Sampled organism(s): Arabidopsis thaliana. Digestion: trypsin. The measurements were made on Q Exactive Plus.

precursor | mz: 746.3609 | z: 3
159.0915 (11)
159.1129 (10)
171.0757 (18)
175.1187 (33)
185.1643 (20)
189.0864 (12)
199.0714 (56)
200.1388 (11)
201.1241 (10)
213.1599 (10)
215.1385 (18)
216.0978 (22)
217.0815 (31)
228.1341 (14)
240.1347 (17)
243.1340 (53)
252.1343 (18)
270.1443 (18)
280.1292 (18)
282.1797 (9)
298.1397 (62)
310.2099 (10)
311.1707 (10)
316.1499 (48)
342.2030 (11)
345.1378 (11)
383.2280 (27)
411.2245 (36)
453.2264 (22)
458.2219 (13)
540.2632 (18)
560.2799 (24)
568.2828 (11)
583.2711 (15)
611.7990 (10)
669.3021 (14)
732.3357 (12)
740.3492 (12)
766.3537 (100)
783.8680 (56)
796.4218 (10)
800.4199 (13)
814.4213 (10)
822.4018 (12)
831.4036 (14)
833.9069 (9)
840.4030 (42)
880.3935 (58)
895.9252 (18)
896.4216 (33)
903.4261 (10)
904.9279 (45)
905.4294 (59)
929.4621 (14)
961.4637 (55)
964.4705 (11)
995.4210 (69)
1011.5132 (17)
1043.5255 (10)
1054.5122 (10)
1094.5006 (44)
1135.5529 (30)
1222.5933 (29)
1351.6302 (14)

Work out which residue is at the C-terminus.
R (arginine).

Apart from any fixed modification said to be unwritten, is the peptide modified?
No reportable modification.

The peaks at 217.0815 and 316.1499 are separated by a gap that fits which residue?
They sit 99.0684 apart, and that matches valine (V) (residue mass 99.0684).

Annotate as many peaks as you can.
y1 (175.12), internal VI-CO (185.16), a2 (189.09), b2-H2O (199.07), internal LS (201.12), internal VI (213.16), internal IE-CO (215.14), internal SQ (216.10), b2 (217.08), internal IE (243.13), b3-H2O (298.14), b3 (316.15), internal VIE (342.20), internal SQE (345.14), b4-H2O (411.22), y3 (453.23), internal ELSQ (458.22), b5-H2O (540.26), y10++ (611.80), y5 (669.30), y12++ (740.35), y6 (766.35), y13++ (783.87), y14-H2O++ (831.40), y14++ (840.40), y7 (880.39), y15-H2O++ (895.93), y15-NH3++ (896.42), y15++ (904.93), y15++ isotope (905.43), y16++ (961.46), y8 (995.42), y18++ (1054.51), y9 (1094.50), y10 (1222.59), y11 (1351.63)

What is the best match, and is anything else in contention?
ESVIELSQEKVDNPSEFMR
Confidence: high